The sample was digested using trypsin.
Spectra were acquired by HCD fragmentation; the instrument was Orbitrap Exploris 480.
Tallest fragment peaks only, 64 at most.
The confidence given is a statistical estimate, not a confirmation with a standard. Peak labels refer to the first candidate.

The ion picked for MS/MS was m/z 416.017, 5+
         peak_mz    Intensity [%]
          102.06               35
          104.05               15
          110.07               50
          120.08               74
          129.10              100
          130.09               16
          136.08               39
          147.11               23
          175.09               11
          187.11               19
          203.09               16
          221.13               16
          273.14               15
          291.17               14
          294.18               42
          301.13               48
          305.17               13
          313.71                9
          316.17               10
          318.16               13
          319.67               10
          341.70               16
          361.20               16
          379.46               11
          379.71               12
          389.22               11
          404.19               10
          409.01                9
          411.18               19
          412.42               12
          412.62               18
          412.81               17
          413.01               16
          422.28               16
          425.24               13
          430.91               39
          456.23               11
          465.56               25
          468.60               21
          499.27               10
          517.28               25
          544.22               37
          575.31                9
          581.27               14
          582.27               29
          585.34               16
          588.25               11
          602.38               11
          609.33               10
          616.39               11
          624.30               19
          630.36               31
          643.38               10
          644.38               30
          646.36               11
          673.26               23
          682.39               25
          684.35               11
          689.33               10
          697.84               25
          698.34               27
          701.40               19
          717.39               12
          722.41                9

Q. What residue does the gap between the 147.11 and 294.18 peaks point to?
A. The difference is 147.07, which corresponds to phenylalanine (F), residue mass 147.07.

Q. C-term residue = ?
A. K = lysine.

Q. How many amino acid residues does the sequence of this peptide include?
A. It has 16 residues.

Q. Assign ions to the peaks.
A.
102.06 Imm-E
110.07 Imm-H
120.08 Imm-F
129.10 y1-18
130.09 y1-17
136.08 Imm-Y
147.11 y1
273.14 a2
294.18 y2
301.13 b2
341.70 y5^2+
389.22 PYK internal
411.18 b3-18
412.42 p-18^5+
412.62 p-18^5+ isotope
412.81 p-18^5+ 2nd isotope
413.01 p-18^5+ 3rd isotope
422.28 y3
430.91 y10^3+
465.56 b11^3+
468.60 y11^3+
544.22 b4
585.34 y4
624.30 b10^2+
673.26 b5
682.39 y5
689.33 b11-17^2+
697.84 b11^2+
698.34 b11^2+ isotope

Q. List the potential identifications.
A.
1) HYQDELHRPAFPYKFK, probability 99%

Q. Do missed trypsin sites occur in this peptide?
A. The enzyme failed to cut after K14, giving a count of 1.

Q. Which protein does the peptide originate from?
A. Dissimilatory-type sulfite reductase subunit alpha (dsrA, A0A6N7IRH1, Desulfofundulus thermobenzoicus), residues 235 to 250 (shared; other genes: 1).

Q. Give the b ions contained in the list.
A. b2, b4, b5, b10 and b11.